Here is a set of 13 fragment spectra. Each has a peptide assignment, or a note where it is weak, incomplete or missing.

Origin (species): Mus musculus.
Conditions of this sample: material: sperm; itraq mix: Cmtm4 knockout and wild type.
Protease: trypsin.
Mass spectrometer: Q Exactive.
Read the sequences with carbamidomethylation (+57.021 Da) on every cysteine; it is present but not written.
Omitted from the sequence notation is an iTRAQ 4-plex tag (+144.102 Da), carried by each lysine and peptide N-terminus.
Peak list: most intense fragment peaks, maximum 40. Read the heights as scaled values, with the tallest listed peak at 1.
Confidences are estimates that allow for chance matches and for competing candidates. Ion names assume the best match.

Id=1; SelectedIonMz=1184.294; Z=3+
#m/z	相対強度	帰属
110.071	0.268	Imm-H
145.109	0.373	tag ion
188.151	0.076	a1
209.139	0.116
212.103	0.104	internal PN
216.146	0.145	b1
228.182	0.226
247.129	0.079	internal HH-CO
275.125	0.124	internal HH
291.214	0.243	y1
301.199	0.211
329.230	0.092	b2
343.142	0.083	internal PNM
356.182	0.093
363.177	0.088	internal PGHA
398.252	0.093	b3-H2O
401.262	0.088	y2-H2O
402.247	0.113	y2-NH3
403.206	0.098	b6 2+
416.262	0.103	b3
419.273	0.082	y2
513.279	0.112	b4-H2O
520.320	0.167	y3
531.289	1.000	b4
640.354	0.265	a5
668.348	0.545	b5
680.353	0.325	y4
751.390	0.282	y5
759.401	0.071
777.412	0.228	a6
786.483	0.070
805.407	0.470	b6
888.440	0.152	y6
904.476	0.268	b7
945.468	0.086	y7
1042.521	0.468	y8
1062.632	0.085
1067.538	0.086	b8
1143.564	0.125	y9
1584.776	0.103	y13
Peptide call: ALSDHHVYLEGTLLKPNMVTPGHACTQK as its M+1 isotope (0.99)
Monoisotopic mass: 3548.8597 Da | Intensity explained: 89% | Order taken from the database: L9-K15, P16-V19

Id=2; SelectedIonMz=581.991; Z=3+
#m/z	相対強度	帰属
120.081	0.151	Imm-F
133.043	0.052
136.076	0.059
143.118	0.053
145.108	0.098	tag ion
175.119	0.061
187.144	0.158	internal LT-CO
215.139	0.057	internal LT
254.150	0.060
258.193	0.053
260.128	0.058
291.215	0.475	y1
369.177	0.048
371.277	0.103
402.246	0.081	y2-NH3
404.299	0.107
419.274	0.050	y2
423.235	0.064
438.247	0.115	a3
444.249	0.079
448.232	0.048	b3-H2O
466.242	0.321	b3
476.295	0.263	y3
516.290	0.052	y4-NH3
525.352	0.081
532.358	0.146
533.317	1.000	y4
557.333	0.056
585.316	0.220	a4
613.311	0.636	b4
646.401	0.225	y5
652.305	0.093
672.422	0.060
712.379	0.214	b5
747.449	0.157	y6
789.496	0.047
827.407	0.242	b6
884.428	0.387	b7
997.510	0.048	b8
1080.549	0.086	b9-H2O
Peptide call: SSFFVN[Deamidated]GLTLGGQK (0.99)
Monoisotopic mass: 1742.9447 Da | Intensity explained: 80% | From protein: Profilin-1 (Pfn1, P62962) | Order taken from the database: S1-F3

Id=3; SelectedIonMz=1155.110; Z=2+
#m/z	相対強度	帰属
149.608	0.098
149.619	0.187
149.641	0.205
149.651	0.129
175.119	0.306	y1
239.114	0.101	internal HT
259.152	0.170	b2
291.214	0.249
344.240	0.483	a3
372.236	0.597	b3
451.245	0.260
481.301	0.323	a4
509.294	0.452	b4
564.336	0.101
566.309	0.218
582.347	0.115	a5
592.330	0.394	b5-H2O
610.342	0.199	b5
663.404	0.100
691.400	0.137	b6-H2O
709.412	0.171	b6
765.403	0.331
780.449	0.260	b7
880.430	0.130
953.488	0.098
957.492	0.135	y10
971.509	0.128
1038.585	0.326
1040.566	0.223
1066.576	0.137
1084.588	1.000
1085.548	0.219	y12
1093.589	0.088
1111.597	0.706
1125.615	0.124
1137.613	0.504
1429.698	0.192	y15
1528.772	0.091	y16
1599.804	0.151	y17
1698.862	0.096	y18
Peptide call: GGLHTVAVMNVGAPAAGMNAAVR as its M+1 isotope (0.90)
Monoisotopic mass: 2307.2062 Da | Intensity explained: 46% | From protein: ATP-dependent 6-phosphofructokinase, muscle type (Pfkm, P47857) | Order taken from the database: G1-G2, M9-V11, G12-A13, P14-V22

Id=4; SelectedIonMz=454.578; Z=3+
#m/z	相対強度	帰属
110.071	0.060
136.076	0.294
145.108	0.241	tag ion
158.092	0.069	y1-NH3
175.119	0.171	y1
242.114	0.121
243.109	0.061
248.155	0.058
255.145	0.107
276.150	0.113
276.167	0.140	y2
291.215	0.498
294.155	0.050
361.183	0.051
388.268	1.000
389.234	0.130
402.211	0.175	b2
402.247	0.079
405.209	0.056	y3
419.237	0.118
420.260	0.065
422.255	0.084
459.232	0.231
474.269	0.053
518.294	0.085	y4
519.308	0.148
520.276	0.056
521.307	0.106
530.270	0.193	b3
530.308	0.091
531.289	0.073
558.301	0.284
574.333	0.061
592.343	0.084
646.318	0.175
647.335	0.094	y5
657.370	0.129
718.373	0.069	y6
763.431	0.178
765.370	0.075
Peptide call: EQQLAEIETR as its M+1 isotope (0.99)
Monoisotopic mass: 1359.7116 Da | Intensity explained: 22% | From protein: BOS complex subunit NOMO1 (Nomo1, Q6GQT9) | Order taken from the database: E1-Q2

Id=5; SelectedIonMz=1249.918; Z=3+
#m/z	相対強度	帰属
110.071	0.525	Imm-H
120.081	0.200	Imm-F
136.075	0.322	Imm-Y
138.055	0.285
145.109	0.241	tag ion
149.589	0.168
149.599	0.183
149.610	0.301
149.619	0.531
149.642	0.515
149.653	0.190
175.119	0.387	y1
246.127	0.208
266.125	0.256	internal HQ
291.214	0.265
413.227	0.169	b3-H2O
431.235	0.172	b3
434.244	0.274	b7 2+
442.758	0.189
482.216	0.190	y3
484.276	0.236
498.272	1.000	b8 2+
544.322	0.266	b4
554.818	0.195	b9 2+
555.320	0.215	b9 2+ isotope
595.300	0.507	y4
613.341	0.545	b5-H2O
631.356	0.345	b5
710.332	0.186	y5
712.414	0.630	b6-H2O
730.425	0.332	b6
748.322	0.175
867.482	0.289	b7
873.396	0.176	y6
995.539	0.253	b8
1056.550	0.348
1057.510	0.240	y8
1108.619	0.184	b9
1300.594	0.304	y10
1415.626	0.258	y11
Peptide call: NATLSVHQLVENTDETYCIDNEALYDICFR (0.99)
Monoisotopic mass: 3746.7314 Da | Intensity explained: 71% | Cleavage: one end was not made by the enzyme | Order taken from the database: N1-T3, V10-I19, N21-E22, A23-L24, C28-F29

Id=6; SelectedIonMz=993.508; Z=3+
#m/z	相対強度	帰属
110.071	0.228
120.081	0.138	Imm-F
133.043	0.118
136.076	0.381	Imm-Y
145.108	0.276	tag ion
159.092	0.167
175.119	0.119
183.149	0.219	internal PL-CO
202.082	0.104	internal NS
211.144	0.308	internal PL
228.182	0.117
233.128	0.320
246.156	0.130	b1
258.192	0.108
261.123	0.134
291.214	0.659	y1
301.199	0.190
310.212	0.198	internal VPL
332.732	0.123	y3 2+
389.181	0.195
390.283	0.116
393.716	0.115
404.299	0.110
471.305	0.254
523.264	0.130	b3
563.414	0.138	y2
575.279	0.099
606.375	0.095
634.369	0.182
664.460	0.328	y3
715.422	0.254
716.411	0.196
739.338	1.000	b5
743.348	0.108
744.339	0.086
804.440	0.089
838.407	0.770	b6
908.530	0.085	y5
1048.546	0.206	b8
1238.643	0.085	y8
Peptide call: TYNTDVPLVLMNSFNTDEDTKK as its M+1 isotope (0.70); alternatively TYNTDVPLVLMN[Deamidated]SFNTDEDTKK (0.20)
The 1 Da shift has two readings: isotope or deamidation.
From protein: UTP--glucose-1-phosphate uridylyltransferase (Ugp2, Q91ZJ5)

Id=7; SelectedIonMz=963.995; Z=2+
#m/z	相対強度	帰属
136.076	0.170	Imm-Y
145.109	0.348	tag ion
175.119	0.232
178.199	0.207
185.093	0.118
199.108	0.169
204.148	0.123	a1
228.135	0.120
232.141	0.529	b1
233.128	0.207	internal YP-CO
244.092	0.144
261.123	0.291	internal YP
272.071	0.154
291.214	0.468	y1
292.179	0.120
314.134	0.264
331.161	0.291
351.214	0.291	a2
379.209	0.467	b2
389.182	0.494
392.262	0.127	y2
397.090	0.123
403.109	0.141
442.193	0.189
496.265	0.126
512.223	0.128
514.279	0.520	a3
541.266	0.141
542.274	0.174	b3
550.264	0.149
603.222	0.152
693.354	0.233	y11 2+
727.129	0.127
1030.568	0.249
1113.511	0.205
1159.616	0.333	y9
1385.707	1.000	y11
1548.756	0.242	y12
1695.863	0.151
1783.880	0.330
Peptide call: SFYPEEVSSMVLTK and a sodium ion in place of a proton (+21.982 Da), position not fixed by the fragments (0.35)

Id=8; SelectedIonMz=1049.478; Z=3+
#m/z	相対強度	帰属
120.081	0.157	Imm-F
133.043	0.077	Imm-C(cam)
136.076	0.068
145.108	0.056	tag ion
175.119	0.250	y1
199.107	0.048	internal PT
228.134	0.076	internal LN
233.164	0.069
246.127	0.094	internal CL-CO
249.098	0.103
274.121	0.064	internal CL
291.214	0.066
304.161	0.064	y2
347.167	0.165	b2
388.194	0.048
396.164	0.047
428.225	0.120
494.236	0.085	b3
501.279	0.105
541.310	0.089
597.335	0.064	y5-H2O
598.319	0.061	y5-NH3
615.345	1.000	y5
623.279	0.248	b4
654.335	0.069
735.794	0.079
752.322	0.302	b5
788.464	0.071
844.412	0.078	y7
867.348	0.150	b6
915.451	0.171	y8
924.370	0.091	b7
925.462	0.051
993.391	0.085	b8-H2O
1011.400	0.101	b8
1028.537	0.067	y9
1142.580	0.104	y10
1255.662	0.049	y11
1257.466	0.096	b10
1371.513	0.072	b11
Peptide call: SDFEEN[Deamidated]GSMDNVCLFLNLANDPTIER as its M+1 isotope (0.90)
Monoisotopic mass: 3144.4138 Da | Intensity explained: 80% | From protein: V-type proton ATPase subunit B, brain isoform (Atp6v1b2, P62814) | Order taken from the database: S1-D2, M9-D10, V12-F15, N20-D21, P22-I24

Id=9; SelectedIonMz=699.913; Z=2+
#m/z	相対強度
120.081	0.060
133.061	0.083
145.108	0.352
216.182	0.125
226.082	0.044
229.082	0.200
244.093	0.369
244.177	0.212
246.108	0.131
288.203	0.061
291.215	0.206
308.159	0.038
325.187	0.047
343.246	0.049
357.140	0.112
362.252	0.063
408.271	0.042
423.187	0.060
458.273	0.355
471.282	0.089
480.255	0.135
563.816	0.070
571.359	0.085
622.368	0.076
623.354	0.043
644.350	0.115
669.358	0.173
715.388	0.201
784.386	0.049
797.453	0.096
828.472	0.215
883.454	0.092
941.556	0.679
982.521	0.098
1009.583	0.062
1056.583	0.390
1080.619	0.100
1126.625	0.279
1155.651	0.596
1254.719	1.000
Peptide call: unassigned

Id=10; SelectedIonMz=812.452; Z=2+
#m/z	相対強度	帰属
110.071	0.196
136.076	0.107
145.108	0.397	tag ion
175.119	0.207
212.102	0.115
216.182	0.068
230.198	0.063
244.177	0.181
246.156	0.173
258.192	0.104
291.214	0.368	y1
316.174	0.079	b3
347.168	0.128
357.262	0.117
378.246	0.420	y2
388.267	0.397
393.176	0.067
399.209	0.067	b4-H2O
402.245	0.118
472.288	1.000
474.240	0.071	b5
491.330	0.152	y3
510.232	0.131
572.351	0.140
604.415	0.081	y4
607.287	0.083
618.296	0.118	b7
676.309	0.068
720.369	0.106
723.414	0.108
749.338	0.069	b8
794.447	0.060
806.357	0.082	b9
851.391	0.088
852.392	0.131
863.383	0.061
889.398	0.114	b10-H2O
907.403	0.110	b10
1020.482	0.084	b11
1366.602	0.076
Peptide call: GGGTGSGMGTLLISK (0.99)
Monoisotopic mass: 1622.8905 Da | Intensity explained: 35% | Cleavage: one end was not made by the enzyme | Order taken from the database: G1-G3, T4-G5, S6-G7

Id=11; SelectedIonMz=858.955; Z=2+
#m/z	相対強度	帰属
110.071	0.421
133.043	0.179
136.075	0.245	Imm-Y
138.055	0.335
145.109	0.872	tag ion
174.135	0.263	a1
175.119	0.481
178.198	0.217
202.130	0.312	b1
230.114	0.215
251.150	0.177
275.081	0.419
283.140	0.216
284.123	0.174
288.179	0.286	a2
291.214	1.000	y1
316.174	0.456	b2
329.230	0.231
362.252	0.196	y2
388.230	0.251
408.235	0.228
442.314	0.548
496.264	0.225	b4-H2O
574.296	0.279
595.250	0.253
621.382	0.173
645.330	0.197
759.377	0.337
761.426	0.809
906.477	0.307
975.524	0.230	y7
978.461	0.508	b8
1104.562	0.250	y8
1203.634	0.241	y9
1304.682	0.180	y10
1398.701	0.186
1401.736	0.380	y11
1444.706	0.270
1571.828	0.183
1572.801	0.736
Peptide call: GNPTVEVDLYTAK, carrying a sodium ion in place of a proton (+21.982 Da) at an undetermined site (0.90)

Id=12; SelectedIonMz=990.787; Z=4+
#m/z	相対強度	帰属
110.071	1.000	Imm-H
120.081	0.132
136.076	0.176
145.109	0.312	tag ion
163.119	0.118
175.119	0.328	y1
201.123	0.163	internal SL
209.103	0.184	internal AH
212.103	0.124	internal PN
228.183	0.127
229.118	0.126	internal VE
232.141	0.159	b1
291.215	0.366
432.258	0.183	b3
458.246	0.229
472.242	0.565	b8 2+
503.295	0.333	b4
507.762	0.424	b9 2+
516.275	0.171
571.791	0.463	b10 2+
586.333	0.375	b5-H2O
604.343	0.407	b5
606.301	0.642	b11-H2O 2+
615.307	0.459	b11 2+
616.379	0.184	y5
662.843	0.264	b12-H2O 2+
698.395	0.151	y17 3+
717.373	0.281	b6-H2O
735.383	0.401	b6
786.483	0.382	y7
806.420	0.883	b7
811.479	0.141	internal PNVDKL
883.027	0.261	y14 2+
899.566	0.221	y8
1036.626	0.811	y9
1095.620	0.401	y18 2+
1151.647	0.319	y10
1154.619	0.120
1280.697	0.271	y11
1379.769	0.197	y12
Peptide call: SSLATMAHAQSLVEAQPNVDKLVEDHLAVQSLIR as its M+1 isotope (0.98)
Monoisotopic mass: 3958.1190 Da | Intensity explained: 89% | From protein: 2-oxoglutarate dehydrogenase complex component E1 (Ogdh, Q60597) | Order taken from the database: S2-L3, L12-Q16, N18-D20, K21-L22, A28-V29, Q30-I33

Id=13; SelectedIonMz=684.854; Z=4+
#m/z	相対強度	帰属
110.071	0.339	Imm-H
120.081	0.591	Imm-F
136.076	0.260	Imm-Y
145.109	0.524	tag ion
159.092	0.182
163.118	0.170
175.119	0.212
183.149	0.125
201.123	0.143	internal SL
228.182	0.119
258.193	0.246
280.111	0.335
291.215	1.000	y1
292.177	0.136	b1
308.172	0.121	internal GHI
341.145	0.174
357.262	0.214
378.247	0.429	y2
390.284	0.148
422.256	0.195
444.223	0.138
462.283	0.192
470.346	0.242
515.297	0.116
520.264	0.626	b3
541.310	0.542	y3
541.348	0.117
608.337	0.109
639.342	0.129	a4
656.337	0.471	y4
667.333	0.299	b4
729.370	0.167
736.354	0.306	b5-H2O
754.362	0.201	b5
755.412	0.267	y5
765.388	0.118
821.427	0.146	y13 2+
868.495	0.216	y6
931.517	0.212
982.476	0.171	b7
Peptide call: FNNFSLN[Deamidated]LNTNHGHILVDYSK (0.95)
Monoisotopic mass: 2735.3911 Da | Intensity explained: 66% | Order taken from the database: L6-N7, N9-I15